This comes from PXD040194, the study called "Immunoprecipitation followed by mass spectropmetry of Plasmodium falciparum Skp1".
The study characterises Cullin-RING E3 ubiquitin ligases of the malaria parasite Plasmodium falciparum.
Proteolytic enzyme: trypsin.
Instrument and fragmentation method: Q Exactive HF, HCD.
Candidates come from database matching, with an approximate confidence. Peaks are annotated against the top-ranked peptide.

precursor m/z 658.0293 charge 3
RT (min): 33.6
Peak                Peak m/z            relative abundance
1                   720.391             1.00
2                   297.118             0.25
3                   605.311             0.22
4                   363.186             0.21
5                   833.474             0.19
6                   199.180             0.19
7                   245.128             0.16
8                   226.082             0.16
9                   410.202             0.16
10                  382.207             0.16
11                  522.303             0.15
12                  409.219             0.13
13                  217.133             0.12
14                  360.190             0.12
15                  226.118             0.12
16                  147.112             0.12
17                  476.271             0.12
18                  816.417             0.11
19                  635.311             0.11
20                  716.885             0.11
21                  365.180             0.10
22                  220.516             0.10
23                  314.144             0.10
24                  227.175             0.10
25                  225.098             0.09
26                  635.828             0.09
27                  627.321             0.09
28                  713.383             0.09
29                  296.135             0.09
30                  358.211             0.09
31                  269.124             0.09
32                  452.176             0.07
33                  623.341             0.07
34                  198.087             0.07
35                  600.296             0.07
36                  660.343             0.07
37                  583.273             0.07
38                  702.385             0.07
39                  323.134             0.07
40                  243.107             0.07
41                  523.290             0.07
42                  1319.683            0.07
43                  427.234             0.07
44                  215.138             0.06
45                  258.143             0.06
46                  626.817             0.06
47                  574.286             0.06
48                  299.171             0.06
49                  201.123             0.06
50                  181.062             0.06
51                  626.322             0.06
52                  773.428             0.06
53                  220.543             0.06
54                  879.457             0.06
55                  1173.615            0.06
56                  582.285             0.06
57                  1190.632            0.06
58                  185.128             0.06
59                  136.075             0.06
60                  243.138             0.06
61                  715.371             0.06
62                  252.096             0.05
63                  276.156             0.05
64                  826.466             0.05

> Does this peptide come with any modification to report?
No, nothing to report.

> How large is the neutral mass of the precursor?
That works out to 1971.066 Da: (m/z − 1.00728) × 3.

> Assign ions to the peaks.
m/z 147.112: y1
m/z 276.156: y2
m/z 363.186: y3
m/z 476.271: y4
m/z 623.341: y5
m/z 720.391: y6
m/z 833.474: y7
m/z 1190.632: y10
m/z 1319.683: y11
m/z 660.343: y11++
m/z 716.885: y12++
m/z 773.428: y13++
m/z 243.107: b2
m/z 314.144: b3
m/z 427.234: b4
m/z 258.143: y2-H2O
m/z 702.385: y6-H2O
m/z 1173.615: y10-NH3
m/z 225.098: b2-H2O
m/z 226.082: b2-NH3
m/z 296.135: b3-H2O
m/z 297.118: b3-NH3
m/z 409.219: b4-H2O
m/z 410.202: b4-NH3
m/z 522.303: b5-H2O
m/z 523.290: b5-NH3
m/z 879.457: b8-H2O
m/z 185.128: internal-AL
m/z 199.180: internal-LI-CO
m/z 201.123: internal-LS
m/z 217.133: internal-PF-CO
m/z 227.175: internal-LI
m/z 245.128: internal-PF
m/z 299.171: internal-NAL
m/z 358.211: internal-IPF
m/z 574.286: internal-PFLSE

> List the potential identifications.
  QNALIIEDNKIPFLSEK - 0.99

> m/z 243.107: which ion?
m/z 243.107 is b2: the first 2 residues (QN), charge 1+.